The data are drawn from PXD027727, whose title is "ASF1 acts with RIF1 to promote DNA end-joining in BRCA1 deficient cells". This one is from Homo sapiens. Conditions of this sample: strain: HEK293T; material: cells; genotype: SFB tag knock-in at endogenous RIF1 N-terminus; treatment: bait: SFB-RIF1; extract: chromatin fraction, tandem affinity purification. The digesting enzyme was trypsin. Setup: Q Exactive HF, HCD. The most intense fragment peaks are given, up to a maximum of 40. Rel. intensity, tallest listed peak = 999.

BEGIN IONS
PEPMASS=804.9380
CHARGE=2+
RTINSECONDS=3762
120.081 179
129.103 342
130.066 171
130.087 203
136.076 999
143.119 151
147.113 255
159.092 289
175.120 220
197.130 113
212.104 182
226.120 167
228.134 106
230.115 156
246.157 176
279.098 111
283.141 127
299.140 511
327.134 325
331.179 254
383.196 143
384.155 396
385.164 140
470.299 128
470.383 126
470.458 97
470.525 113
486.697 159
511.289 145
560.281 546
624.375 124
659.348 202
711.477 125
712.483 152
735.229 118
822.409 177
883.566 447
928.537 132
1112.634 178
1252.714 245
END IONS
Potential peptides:
#1 YYGINDPVADKLLK (0.90)
Modified residues: none
Theoretical neutral mass: 1607.8559 Da
Bonds covered: 5 of 13
Protein: Pre-mRNA-splicing factor RBM22 (RBM22, Q9NW64)
Organism: Homo sapiens
Matched peaks:
129.103,y1-18
130.087,y1-17
136.076,imm Y
147.113,y1
299.140,a2
327.134,b2
383.196,internal-DPVA
384.155,b3
470.299,internal-DKLL
511.289,internal-PVADK
624.375,internal-PVADKL
883.566,y8
1112.634,y10